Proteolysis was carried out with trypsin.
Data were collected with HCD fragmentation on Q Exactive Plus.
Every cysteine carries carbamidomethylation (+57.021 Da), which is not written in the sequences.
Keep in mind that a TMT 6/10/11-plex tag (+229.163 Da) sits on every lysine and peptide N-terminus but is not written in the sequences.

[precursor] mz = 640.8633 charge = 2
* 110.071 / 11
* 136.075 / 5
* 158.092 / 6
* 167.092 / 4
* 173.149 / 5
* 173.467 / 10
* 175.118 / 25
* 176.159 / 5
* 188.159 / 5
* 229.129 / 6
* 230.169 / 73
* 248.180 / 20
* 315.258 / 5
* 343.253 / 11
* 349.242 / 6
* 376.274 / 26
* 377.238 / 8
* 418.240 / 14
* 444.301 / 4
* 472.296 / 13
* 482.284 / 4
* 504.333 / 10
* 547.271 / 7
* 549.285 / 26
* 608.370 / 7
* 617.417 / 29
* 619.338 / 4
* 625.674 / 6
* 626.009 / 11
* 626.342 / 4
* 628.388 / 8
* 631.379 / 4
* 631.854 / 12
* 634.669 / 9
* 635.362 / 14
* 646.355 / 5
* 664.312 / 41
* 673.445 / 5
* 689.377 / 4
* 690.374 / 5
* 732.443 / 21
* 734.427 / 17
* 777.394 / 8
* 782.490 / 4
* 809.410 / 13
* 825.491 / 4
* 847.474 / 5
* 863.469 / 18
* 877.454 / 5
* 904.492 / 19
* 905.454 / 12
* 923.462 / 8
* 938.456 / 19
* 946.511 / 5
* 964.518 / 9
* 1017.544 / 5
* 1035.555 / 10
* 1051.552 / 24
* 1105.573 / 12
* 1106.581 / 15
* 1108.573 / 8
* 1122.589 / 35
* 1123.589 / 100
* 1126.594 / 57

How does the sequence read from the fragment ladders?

The precursor has m/z 640.8633 and charge 2+, which gives a neutral mass of 1279.712 Da.

Stepping through the y ions from the C-terminus, beginning from water plus a proton (19.018):
y1 376.274: +357.256 = K(+229.16)
y2 504.333: +128.059 = Q
y3 617.417: +113.084 = L/I
y4 732.443: +115.026 = D
y5 847.474: +115.031 = D
y6 904.492: +57.018 = G
Last y ion to whole peptide (MH+): 376.23 = F with the terminal +229.16

The b ladder begins at 1.007 (a proton) and is read from the N-terminus:
b1 377.238: +376.231 = F with the terminal +229.16
b3 549.285: +172.047 = maybe D + G; order not shown
b4 664.312: +115.027 = D
b5 777.394: +113.082 = L/I
b6 905.454: +128.060 = Q
From the final b ion to the whole peptide (MH+ minus water): 357.25 = K(+229.16)

Spectrum assigned to FGDDLQK (calc. 1279.718 Da). The steps do not tell L from I, so the letters chosen there are not shown by the ladders.

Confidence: 99%
Fragment matches:
whole tag: 230.169
a1: 349.242
y1: 376.274
b1: 377.238
y2: 504.333
b3: 549.285
y3: 617.417
prec-H2O²⁺: 631.854
b4: 664.312
y4: 732.443
b5: 777.394
y5: 847.474
a6: 877.454
y6: 904.492
b6: 905.454